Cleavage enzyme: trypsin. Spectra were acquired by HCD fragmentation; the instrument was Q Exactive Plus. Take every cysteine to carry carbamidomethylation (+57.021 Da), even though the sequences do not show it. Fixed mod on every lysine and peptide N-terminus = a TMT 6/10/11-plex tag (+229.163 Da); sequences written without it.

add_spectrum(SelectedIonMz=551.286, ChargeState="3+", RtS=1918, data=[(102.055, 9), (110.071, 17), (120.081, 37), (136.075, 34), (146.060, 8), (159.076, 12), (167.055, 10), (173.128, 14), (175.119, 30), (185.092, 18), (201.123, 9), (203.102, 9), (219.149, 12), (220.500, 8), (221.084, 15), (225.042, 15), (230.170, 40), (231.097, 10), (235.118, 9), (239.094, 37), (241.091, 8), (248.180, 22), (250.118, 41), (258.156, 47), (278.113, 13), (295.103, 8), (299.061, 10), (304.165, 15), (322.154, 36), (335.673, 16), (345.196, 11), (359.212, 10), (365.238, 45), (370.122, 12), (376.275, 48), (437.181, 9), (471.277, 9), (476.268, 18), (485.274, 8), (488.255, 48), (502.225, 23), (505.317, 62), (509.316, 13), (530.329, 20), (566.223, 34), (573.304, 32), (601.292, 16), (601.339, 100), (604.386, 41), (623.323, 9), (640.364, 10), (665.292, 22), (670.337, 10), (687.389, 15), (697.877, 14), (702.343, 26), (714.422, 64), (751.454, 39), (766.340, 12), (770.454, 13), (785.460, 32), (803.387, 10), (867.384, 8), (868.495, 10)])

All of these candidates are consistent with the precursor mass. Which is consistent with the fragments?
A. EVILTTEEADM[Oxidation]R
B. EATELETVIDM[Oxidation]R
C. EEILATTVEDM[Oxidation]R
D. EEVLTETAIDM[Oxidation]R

Pick C, EEILATTVEDM[Oxidation]R. Matched b and y ions stand at 4 for A, 4 for B, 12 for C and 5 for D.

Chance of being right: 0.99
Interpreted peaks:
102.055: Imm-E
175.119: y1
230.170: whole tag
258.156: y2-CH4SO
322.154: y2
359.212: b1
437.181: y3
488.255: b2
502.225: y4-CH4SO
566.223: y4
601.292: y5-CH4SO
601.339: b3
665.292: y5
702.343: y6-CH4SO
714.422: b4
766.340: y6
785.460: b5
803.387: y7-CH4SO
867.384: y7
868.495: b6-H2O